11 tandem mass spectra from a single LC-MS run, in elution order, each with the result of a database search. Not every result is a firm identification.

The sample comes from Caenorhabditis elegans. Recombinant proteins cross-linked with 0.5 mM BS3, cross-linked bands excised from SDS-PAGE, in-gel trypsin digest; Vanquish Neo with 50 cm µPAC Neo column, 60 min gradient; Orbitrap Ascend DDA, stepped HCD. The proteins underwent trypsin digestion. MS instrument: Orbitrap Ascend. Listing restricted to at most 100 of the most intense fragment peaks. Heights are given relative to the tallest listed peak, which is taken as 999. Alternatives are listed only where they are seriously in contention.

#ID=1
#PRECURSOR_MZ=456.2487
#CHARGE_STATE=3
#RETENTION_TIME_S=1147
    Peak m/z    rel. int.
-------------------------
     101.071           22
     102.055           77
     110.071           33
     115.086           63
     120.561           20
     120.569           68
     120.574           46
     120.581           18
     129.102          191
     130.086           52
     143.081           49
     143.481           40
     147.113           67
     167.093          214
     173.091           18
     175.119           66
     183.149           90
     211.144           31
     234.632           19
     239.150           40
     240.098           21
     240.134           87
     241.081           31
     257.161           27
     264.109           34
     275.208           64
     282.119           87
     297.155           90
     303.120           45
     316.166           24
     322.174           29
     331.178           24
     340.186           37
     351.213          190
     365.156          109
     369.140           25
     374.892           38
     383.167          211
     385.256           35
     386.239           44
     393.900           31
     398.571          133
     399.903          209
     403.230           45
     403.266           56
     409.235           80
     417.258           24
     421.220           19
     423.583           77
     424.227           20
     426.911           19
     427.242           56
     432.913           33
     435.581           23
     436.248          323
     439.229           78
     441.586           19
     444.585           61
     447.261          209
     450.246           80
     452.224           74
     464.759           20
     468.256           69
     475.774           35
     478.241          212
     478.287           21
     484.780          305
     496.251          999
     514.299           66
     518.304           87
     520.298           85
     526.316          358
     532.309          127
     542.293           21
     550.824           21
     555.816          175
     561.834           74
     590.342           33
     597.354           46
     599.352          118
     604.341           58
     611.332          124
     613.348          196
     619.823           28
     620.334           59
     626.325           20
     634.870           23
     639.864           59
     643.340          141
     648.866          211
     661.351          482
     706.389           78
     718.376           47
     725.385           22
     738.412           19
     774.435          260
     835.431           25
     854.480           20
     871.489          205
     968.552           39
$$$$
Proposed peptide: (+57.02)-HSTLPLEEQKK 0.65; H(+57.02)STLPLEEQKK 0.10
The doubt is over which residue is modified.
Measured neutral mass: 1365.724 Da
Explained peaks (best match): 101.071 = imm(Q), 102.055 = imm(E), 110.071 = imm(H), 129.102 = y1-H2O+, 130.086 = y1-NH3+, 147.113 = y1+, 167.093 = a1+, 183.149 = internal-LP-CO, 211.144 = internal-LP, 257.161 = internal-QK, 264.109 = b2-H2O+, 275.208 = y2+, 282.119 = b2+, 297.155 = b5++, 322.174 = y5-H2O++, 331.178 = y5++, 340.186 = internal-PLE, 365.156 = b3-H2O+, 383.167 = b3+, 385.256 = y3-H2O+, 386.239 = y3-NH3+, 403.266 = y3+, 427.242 = y7-H2O++, 436.248 = y7++, 450.246 = p-H2O+++, 468.256 = a4+, 478.241 = b4-H2O+, 496.251 = b4+, 514.299 = y4-H2O+, 532.309 = y4+, 643.340 = y5-H2O+, 661.351 = y5+, 706.389 = b6+, 725.385 = internal-PLEEQK, 774.435 = y6+, 835.431 = b7+, 871.489 = y7+

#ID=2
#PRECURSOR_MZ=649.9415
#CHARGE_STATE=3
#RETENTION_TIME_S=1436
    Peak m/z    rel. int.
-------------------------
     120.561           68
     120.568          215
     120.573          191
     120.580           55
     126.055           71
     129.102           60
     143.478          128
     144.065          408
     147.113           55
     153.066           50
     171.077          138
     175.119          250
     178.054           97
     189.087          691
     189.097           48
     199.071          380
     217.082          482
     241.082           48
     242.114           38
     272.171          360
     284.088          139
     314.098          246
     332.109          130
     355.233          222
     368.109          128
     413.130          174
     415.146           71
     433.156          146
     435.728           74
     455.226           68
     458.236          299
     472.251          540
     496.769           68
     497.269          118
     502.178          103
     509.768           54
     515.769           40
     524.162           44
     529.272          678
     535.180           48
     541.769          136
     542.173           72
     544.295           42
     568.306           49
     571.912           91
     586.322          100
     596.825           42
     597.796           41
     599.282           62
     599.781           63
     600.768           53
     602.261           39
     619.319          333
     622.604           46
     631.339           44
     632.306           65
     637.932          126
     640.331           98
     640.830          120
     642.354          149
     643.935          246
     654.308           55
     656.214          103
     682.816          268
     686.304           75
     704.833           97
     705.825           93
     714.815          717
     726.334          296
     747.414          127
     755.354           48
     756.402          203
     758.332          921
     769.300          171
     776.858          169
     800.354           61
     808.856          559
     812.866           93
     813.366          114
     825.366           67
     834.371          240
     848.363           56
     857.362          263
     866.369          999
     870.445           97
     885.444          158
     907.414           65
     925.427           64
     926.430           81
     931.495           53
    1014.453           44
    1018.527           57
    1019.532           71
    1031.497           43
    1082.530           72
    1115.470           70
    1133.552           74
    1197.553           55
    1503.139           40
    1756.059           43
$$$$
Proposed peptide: not identified
Measured neutral mass: 1946.803 Da

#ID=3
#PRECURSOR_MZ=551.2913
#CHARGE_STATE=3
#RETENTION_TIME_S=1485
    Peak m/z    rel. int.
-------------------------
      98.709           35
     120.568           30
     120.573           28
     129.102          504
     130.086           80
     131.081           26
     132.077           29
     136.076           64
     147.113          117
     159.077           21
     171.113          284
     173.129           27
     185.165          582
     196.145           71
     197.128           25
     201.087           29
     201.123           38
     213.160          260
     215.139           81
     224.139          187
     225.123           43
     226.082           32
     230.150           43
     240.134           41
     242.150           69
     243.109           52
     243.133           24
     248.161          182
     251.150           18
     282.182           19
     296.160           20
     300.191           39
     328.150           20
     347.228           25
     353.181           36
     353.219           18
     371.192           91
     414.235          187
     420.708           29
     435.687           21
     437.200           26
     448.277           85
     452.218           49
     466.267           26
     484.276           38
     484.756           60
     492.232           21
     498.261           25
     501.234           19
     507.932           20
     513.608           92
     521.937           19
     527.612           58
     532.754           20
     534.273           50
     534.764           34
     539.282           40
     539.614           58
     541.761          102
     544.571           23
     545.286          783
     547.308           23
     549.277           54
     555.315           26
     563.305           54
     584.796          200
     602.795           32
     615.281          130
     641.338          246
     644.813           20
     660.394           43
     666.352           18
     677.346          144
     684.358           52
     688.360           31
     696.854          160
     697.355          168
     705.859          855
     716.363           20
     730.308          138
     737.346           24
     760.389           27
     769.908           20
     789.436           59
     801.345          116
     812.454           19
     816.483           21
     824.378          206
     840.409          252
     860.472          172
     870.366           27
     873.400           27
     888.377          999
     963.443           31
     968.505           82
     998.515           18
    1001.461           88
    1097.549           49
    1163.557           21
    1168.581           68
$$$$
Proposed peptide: (+42.01)-AKEIAEKYNDTVTK 0.75
Measured neutral mass: 1650.852 Da
Explained peaks: 129.102 = y1-H2O+, 130.086 = y1-NH3+, 136.076 = imm(Y), 147.113 = y1+, 173.129 = internal-TV-CO, 201.087 = internal-AE, 201.123 = internal-TV, 215.139 = internal-EI-CO, 224.139 = b2-H2O+, 225.123 = b2-NH3+, 230.150 = y2-H2O+, 242.150 = b2+, 243.133 = internal-EI, 248.161 = y2+, 347.228 = y3+, 353.181 = b3-H2O+, 371.192 = b3+, 420.708 = y7++, 448.277 = y4+, 466.267 = b4-H2O+, 484.276 = b4+, 484.756 = y8++, 513.608 = y13+++, 545.286 = b9++, 549.277 = y9++, 555.315 = b5+, 563.305 = y5+, 584.796 = y10++, 602.795 = b10++, 641.338 = y11++, 644.813 = b11-NH3++, 666.352 = b6-H2O+, 677.346 = y6+, 684.358 = b6+, 696.854 = y12-H2O++, 697.355 = y12-H2O++ isotope, 705.859 = y12++, 769.908 = y13++, 812.454 = b7+, 840.409 = y7+, 968.505 = y8+, 1097.549 = y9+, 1168.581 = y10+

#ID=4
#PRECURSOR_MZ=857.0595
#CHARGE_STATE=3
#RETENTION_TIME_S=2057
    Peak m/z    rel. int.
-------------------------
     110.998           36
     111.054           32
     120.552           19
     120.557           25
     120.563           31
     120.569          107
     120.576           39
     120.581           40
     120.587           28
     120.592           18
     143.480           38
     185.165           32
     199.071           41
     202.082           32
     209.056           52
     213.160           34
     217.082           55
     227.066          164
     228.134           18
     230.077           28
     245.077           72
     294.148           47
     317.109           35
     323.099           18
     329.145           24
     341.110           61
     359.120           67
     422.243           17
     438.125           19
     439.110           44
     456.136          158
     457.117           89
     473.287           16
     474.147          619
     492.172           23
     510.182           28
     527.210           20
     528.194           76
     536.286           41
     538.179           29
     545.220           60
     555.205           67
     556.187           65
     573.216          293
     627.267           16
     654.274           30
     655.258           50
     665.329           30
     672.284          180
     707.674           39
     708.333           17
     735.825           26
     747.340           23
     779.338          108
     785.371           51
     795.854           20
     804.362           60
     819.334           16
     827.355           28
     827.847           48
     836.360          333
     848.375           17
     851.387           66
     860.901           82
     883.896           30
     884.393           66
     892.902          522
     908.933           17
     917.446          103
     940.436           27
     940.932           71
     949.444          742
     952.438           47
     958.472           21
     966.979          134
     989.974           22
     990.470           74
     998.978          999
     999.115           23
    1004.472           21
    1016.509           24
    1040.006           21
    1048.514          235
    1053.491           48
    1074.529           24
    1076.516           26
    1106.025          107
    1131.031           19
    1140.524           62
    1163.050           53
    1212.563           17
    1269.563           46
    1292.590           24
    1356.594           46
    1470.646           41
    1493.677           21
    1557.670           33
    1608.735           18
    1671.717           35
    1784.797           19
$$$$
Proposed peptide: (+42.01)-DSNDVVILNSNSESTTGEENKM(+15.99)K 0.50
Measured neutral mass: 2568.157 Da
Explained peaks: 185.165 = internal-VI-CO, 202.082 = internal-SN, 213.160 = internal-VI, 217.082 = a2+, 227.066 = b2-H2O+, 228.134 = internal-LN, 230.077 = internal-ND, 245.077 = b2+, 294.148 = y2+, 317.109 = internal-SND, 329.145 = internal-NDV, 341.110 = b3-H2O+, 359.120 = b3+, 422.243 = y3+, 456.136 = b4-H2O+, 457.117 = b4-NH3+, 474.147 = b4+, 536.286 = y4+, 545.220 = a5+, 555.205 = b5-H2O+, 556.187 = b5-NH3+, 573.216 = b5+, 654.274 = b6-H2O+, 655.258 = b6-NH3+, 665.329 = y5+, 672.284 = b6+, 735.825 = y13++, 747.340 = y14-CH4SO++, 779.338 = y14++, 785.371 = b7+, 804.362 = y15-CH4SO++, 827.355 = y15-H2O++, 827.847 = y15-NH3++, 836.360 = y15++, 851.387 = y7+, 860.901 = y16-CH4SO++, 883.896 = y16-H2O++, 884.393 = y16-NH3++, 892.902 = y16++, 917.446 = y17-CH4SO++, 940.436 = y17-H2O++, 940.932 = y17-NH3++, 949.444 = y17++, 952.438 = y8+, 966.979 = y18-CH4SO++, 989.974 = y18-H2O++, 990.470 = y18-NH3++, 998.978 = y18++, 1016.509 = y19-CH4SO++, 1040.006 = y19-NH3++, 1048.514 = y19++, 1053.491 = y9+, 1076.516 = y10-CH4SO+, 1106.025 = y20++, 1140.524 = y10+, 1163.050 = y21++, 1269.563 = y11+, 1292.590 = y12-CH4SO+, 1356.594 = y12+, 1470.646 = y13+, 1493.677 = y14-CH4SO+, 1557.670 = y14+, 1671.717 = y15+, 1784.797 = y16+

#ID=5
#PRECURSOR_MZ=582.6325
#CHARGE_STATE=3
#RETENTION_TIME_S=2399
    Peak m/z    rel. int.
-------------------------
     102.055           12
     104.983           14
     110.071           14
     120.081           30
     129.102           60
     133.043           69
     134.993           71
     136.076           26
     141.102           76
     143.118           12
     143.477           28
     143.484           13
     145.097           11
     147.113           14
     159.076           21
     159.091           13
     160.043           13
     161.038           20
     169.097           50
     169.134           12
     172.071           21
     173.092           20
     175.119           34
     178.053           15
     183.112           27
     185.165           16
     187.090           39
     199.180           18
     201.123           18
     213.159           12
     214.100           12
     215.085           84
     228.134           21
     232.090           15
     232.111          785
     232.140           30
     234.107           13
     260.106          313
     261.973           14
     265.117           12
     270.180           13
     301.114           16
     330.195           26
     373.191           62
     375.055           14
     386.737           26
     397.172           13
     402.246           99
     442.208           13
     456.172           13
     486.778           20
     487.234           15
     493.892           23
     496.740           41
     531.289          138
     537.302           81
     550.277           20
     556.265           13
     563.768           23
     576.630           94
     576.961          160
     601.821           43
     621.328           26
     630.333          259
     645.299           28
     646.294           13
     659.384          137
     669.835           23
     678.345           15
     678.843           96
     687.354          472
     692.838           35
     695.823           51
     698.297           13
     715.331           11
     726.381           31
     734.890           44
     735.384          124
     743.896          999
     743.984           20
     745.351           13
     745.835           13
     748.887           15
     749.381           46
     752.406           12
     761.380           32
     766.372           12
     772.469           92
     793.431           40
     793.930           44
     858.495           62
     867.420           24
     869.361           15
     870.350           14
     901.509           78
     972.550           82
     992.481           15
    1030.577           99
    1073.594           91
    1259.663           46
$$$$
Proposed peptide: unidentified
Measured neutral mass: 1744.876 Da

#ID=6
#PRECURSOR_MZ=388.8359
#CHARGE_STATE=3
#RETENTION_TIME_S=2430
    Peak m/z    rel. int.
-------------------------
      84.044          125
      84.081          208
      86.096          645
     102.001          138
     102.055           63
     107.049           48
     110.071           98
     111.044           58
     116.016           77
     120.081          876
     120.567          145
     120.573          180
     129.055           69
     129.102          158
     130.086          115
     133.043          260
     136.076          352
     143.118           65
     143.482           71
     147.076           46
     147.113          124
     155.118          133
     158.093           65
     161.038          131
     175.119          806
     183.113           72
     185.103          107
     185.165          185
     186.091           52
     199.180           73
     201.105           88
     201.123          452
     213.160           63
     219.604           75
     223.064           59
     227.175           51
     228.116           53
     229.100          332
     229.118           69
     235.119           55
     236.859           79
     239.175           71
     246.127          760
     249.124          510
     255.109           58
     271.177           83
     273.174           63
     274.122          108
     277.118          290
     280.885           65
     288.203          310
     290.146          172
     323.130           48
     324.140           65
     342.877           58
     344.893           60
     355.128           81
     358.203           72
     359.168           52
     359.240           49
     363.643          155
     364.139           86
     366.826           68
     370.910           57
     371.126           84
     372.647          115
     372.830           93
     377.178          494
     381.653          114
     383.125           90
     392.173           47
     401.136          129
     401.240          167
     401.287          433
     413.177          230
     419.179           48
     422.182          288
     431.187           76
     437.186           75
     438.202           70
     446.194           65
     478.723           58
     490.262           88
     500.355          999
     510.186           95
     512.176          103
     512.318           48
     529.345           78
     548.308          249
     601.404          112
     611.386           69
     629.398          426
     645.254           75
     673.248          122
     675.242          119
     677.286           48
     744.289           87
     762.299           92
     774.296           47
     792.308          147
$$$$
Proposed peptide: C(+57.02)LVDYISDR and an aluminium ion in place of three protons (+23.958 Da), position not fixed by the fragments 0.90
Protein's organism: Caenorhabditis elegans
Measured neutral mass: 1163.486 Da
Explained peaks: 86.096 = imm(L/I), 133.043 = a1+, 136.076 = imm(Y), 158.093 = y1-NH3+, 175.119 = y1+, 246.127 = a2+, 274.122 = b2+, 290.146 = y2+, 359.168 = y3-H2O+, 377.178 = y3+, 437.186 = y7-H2O++, 446.194 = y7++, 490.262 = y4+, 512.176 = b4+, 675.242 = b5+, 774.296 = y6-H2O+, 792.308 = y6+

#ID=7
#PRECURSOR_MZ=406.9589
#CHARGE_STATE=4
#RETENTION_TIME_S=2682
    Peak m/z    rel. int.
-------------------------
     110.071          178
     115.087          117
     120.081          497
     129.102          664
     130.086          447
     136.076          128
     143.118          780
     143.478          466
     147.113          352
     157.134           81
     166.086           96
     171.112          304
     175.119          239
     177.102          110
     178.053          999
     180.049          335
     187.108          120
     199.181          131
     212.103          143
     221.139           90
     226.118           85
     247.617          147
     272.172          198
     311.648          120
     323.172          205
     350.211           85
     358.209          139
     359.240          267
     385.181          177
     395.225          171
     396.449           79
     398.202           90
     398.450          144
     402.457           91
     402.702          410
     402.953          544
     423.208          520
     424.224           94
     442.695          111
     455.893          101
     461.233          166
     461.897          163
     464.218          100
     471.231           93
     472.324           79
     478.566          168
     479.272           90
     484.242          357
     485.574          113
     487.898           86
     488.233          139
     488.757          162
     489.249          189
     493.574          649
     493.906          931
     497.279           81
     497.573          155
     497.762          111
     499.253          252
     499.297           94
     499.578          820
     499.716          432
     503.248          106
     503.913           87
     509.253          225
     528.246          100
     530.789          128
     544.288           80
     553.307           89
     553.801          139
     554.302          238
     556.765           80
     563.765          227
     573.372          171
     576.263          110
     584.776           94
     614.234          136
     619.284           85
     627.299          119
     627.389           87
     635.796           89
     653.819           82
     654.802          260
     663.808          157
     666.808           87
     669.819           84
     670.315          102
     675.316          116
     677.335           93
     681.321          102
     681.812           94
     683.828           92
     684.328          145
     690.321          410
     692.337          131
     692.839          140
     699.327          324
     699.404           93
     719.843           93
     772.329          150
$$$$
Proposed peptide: VAALEQFSNLRPNK + a calcium ion in place of two protons (+37.947 Da) (site open) 0.70
Measured neutral mass: 1623.806 Da
Explained peaks: 120.081 = imm(F), 129.102 = y1-H2O+, 130.086 = y1-NH3+, 143.118 = a2+, 147.113 = y1+, 171.112 = b2+, 358.209 = y3+, 402.457 = p-H2O++++, 402.702 = p-NH3++++, 402.953 = p-NH3++++ isotope, 461.897 = y11+++, 485.574 = y12+++, 497.279 = y4-NH3+, 509.253 = y13+++, 627.389 = y5+, 635.796 = y10++, 683.828 = y11-NH3++, 684.328 = y11-NH3++ isotope, 692.337 = y11++, 692.839 = y11++ isotope

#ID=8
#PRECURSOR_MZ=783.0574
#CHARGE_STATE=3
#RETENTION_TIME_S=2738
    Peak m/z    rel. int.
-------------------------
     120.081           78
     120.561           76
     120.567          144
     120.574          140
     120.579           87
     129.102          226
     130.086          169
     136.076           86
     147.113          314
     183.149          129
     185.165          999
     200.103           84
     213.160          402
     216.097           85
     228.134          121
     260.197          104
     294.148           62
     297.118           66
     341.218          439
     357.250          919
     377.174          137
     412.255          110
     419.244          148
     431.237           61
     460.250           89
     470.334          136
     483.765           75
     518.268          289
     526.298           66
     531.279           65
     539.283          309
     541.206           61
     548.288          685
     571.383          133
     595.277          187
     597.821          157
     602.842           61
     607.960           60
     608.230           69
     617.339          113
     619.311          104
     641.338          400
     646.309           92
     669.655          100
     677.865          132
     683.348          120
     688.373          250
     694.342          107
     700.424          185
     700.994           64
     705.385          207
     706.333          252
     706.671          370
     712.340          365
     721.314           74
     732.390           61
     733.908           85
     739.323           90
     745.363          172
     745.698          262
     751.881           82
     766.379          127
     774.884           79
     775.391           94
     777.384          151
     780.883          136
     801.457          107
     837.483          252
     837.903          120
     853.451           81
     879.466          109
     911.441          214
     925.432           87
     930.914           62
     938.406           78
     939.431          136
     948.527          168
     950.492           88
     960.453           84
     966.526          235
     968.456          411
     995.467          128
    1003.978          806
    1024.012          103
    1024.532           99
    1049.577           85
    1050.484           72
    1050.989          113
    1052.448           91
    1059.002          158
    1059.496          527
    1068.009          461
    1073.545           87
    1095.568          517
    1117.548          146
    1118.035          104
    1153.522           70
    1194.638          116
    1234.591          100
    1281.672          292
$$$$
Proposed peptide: IVQANFNC(+47.98)KSVEEHETLPLK 0.90
Formula: C101H163N27O35S
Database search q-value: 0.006
Protein's organism: Caenorhabditis elegans
Measured neutral mass: 2346.150 Da
Explained peaks: 120.081 = imm(F), 129.102 = y1-H2O+, 130.086 = y1-NH3+, 147.113 = y1+, 185.165 = a2+, 200.103 = internal-QA, 213.160 = b2+, 228.134 = internal-VQ, 260.197 = y2+, 341.218 = b3+, 357.250 = y3+, 412.255 = b4+, 419.244 = y7++, 470.334 = y4+, 483.765 = y8++, 526.298 = b5+, 539.283 = y9-H2O++, 541.206 = internal-FNC(+47.98)K, 548.288 = y9++, 571.383 = y5+, 597.821 = y10++, 641.338 = y11++, 669.655 = y17+++, 700.424 = y6+, 705.385 = y12++, 712.340 = y18+++, 745.363 = y19+++, 745.698 = y19+++ isotope, 777.384 = p-NH3+++, 780.883 = y13++, 837.483 = y7+, 837.903 = y14++, 911.441 = y15++, 930.914 = b16-NH3++, 938.406 = b8+, 966.526 = y8+, 968.456 = y16++, 995.467 = y17-NH3++, 1003.978 = y17++, 1059.002 = y18-H2O++, 1059.496 = y18-NH3++, 1068.009 = y18++, 1095.568 = y9+, 1117.548 = y19++, 1153.522 = b10+, 1194.638 = y10+, 1234.591 = b11-H2O+, 1281.672 = y11+

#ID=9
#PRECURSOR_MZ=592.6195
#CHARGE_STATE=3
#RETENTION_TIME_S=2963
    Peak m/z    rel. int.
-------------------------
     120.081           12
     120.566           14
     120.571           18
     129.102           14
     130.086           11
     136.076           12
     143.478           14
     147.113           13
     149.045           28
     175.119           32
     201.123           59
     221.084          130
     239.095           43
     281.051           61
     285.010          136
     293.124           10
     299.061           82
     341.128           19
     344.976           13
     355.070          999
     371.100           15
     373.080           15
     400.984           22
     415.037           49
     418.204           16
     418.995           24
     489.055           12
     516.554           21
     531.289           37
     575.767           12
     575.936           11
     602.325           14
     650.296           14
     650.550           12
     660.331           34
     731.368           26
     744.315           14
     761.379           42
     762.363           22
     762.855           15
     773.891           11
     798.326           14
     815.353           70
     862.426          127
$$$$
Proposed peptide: DNTE(+57.02)LNAVTTELQDR 0.35; (+57.02)-DNTELNAVTTELQDR 0.25; D(+57.02)NTELNAVTTELQDR 0.10
The doubt is over which residue is modified.
Measured neutral mass: 1774.837 Da
Explained peaks (best match): 175.119 = y1+, 418.204 = y3+, 531.289 = y4+, 660.331 = y5+, 744.315 = b6+, 761.379 = y6+, 773.891 = y13++, 798.326 = b7-NH3+, 815.353 = b7+, 862.426 = y7+

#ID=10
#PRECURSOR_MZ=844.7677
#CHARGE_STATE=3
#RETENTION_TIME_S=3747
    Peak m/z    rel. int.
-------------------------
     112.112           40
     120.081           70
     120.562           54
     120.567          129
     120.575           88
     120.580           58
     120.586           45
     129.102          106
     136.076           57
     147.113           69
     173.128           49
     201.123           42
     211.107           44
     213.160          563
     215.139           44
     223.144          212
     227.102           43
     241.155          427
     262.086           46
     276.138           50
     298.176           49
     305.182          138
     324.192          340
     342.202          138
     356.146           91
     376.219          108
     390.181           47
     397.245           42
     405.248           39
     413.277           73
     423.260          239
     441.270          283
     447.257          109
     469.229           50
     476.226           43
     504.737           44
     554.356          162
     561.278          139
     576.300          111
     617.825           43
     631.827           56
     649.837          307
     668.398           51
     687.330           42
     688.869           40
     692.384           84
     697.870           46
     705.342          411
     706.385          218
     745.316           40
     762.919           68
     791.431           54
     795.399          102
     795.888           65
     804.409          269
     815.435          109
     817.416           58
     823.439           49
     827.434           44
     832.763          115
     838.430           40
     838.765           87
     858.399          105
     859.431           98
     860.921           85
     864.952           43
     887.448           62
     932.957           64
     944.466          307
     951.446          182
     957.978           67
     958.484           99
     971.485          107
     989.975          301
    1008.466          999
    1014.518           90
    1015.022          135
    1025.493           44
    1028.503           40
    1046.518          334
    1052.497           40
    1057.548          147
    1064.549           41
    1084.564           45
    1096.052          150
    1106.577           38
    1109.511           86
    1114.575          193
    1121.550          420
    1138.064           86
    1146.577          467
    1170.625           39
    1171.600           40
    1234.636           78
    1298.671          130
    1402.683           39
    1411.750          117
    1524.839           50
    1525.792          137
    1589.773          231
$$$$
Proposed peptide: no confident match
Measured neutral mass: 2531.281 Da

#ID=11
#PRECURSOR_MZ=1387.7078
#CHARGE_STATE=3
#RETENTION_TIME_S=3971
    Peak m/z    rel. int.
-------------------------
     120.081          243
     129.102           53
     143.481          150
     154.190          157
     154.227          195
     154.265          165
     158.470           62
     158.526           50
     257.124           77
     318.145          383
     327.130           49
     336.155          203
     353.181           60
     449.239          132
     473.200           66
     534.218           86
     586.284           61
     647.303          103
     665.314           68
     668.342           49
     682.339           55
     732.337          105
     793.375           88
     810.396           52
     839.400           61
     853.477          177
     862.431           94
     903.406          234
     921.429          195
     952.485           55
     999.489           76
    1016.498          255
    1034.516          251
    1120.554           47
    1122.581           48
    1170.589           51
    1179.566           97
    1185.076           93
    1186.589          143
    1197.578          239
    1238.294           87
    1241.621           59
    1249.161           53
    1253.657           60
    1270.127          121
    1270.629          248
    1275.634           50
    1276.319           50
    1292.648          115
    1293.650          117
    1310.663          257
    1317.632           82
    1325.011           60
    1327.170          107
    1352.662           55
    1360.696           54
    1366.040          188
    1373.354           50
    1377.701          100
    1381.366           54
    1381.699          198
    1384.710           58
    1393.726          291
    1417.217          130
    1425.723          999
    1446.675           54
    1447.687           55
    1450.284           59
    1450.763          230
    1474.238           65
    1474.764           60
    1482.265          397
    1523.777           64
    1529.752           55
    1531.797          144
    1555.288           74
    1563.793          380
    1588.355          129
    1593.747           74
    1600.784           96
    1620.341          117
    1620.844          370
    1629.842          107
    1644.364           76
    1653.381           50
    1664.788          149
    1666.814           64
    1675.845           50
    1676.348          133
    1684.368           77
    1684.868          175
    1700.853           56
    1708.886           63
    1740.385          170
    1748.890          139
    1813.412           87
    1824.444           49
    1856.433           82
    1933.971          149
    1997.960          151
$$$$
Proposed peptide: STFLSEQQLYLPTLGIENKPHVAFEMGLLGNSGM(+15.99)FFK as its M+1 isotope 0.99
Formula: C191H291N45O55S2
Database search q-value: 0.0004
Protein's organism: Caenorhabditis elegans
Measured neutral mass: 4160.102 Da (M+1 peak)
Explained peaks: 120.081 = imm(F), 129.102 = y1-H2O+, 257.124 = internal-QQ, 318.145 = b3-H2O+, 336.155 = b3+, 449.239 = b4+, 473.200 = internal-SEQQ, 647.303 = b6-H2O+, 665.314 = b6+, 668.342 = y6-CH4SO+, 732.337 = y6+, 793.375 = b7+, 839.400 = y8-CH4SO+, 903.406 = y8+, 921.429 = b8+, 952.485 = y9-CH4SO+, 999.489 = y18++, 1016.498 = y9+, 1034.516 = b9+, 1120.554 = y20++, 1179.566 = b10-H2O+, 1185.076 = y21++, 1186.589 = y11+, 1197.578 = b10+, 1241.621 = y22++, 1270.127 = y23++, 1270.629 = y23++ isotope, 1292.648 = b11-H2O+, 1293.650 = b11-NH3+, 1310.663 = b11+, 1317.632 = y12+, 1366.040 = p-CH4SO+++, 1381.366 = p-H2O+++, 1381.699 = p-NH3+++, 1393.726 = y26-CH4SO++, 1417.217 = y26-NH3++, 1425.723 = y26++, 1446.675 = y13+, 1447.687 = y13+ isotope, 1482.265 = y27++, 1529.752 = y14-CH4SO+, 1531.797 = y28-CH4SO++, 1555.288 = y28-NH3++, 1563.793 = y28++, 1593.747 = y14+, 1600.784 = y15-CH4SO+, 1620.341 = y29++, 1620.844 = b29-NH3++, 1664.788 = y15+, 1675.845 = y30-NH3++, 1676.348 = y30-NH3++ isotope, 1684.368 = y30++, 1684.868 = y30++ isotope, 1824.444 = y33-CH4SO++, 1856.433 = y33++, 1933.971 = b35++, 1997.960 = y18+